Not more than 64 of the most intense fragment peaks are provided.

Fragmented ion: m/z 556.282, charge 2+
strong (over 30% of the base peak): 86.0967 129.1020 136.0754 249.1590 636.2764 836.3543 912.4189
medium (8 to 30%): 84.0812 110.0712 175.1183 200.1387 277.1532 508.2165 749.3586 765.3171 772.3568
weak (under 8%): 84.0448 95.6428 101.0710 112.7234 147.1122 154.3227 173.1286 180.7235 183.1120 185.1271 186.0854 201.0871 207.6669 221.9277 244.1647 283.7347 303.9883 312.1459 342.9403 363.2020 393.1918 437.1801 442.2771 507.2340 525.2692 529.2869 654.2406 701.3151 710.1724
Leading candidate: AKYIENMSR [99%]
Mods: none; Elemental formula: C47H78N14O15S; Calculated monoisotopic mass: 1110.5492 Da; Bond coverage: 6 of 8; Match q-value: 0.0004; Residues whose order the peaks leave open: A1-K2, M7-S8
Peak annotations:
ion	m/z
imm(E-H2O)	84.0448
imm(K-NH3)	84.0812
imm(L/I)	86.0967
imm(Y)	136.0754
y1	175.1183
b2-NH3	183.1120
b2	200.1387
int. YI-CO	249.1590
int. YI	277.1532
b3	363.2020
y3	393.1918
y4	507.2340
y5	636.2764
y6	749.3586
y7	912.4189

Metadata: Peptides were generated by digestion with trypsin. Instrument for these spectra: Q Exactive Plus.